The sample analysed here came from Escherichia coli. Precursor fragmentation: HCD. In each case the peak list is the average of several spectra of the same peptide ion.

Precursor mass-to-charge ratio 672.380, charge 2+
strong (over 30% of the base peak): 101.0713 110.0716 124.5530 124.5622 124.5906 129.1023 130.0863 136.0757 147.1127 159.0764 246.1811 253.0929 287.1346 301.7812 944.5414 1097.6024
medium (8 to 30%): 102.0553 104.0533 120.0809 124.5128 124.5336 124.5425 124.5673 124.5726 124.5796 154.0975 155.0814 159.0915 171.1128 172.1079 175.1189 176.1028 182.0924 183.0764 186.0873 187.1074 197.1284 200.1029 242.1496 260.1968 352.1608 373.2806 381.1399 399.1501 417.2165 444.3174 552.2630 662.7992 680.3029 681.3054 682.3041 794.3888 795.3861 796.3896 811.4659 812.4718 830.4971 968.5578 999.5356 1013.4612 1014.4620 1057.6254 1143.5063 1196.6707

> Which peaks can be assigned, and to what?
147.11: y1
260.20: y2
373.28: y3
444.32: y4
830.50: y8
944.54: y9
1057.63: y10
159.08: b2
287.13: b3
129.10: y1-H2O
130.09: y1-NH3
101.07: imm. Q
102.06: imm. E

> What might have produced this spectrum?
TGQLNGTEVALLK [99%]

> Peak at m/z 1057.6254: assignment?
Ion: y10. m/z: 1057.6254. Corresponds to the last 10 residues (LNGTEVALLK), charge 1+.

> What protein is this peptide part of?
5'-methylthioadenosine/S-adenosylhomocysteine nucleosidase (mtnN, P0AF12), residues 35 to 47.

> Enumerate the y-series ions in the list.
y1, y2, y3, y4, y8, y9 and y10.